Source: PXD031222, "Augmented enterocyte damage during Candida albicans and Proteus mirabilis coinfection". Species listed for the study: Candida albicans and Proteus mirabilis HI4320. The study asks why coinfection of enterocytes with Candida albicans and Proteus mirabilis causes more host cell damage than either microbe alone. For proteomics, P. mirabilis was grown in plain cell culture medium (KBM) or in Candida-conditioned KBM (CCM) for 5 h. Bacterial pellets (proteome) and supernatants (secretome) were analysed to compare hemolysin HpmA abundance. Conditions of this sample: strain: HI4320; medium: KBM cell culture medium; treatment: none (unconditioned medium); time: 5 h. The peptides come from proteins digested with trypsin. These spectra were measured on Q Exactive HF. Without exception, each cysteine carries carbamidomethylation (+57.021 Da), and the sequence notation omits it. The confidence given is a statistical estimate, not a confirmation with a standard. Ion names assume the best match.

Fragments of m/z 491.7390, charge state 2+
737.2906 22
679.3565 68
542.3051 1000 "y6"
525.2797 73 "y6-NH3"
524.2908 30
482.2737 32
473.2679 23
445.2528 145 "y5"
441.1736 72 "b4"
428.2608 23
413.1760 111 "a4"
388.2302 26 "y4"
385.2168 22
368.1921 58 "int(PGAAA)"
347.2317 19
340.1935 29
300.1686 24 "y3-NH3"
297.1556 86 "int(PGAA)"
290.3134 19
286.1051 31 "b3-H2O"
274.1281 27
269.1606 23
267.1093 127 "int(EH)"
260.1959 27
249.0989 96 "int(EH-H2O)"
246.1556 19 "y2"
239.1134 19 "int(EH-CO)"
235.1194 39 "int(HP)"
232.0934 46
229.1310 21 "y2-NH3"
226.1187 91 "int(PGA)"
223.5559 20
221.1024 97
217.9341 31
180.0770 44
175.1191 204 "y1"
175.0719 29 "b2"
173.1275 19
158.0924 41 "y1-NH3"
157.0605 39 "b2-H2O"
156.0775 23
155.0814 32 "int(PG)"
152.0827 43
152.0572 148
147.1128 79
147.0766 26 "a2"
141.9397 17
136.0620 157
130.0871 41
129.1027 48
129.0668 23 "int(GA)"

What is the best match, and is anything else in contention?
1. SSEHPGAAAR 99%

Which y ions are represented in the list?
y1, y2, y4, y5 and y6.